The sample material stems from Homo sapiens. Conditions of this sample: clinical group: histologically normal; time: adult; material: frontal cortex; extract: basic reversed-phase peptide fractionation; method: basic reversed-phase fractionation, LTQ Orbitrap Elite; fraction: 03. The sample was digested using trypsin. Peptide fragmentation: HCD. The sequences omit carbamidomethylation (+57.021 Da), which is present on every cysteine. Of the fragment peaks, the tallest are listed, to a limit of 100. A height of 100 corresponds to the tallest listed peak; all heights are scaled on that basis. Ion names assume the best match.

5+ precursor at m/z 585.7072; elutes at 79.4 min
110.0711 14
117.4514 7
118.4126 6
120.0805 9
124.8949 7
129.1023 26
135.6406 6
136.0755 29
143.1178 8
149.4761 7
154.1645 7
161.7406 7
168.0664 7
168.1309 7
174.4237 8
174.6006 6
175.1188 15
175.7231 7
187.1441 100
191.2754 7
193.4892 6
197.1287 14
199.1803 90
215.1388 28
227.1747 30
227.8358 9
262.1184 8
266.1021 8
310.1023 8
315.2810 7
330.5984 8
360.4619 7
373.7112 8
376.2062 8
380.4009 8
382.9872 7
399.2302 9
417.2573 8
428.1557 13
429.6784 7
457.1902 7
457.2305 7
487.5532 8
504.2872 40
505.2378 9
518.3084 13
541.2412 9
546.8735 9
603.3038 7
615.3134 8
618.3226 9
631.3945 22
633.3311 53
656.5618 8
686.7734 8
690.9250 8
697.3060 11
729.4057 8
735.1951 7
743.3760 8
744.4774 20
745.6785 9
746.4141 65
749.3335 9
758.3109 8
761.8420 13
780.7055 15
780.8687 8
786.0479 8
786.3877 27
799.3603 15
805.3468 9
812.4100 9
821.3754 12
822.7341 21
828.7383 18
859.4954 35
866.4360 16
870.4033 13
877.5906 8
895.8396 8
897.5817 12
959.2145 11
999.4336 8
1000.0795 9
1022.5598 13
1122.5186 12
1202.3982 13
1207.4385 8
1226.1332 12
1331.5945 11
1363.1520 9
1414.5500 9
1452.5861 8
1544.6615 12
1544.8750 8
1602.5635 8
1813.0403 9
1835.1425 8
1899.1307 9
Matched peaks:
ion	m/z
y3	417.2573
y4	504.2872
y5	633.3311
y6	746.4141
y6++	373.7112
y7	859.4954
y8	1022.5598
y19+++	786.0479
y20+++	828.7383
y21+++	866.4360
b2	227.1747
y1-H2O	129.1023
y5-H2O	615.3134
a2	199.1803
immonium Y	136.0755
Peptide: IITLQEEMERVKEESSYILESNRK
How sure: probable, 90%
Close rivals: none close
Calculated mass: 2923.4961 Da
Error: +1.2 ppm
Intensity explained: 32%
Backbone bonds with an ion: 10 of 23
Species: Homo sapiens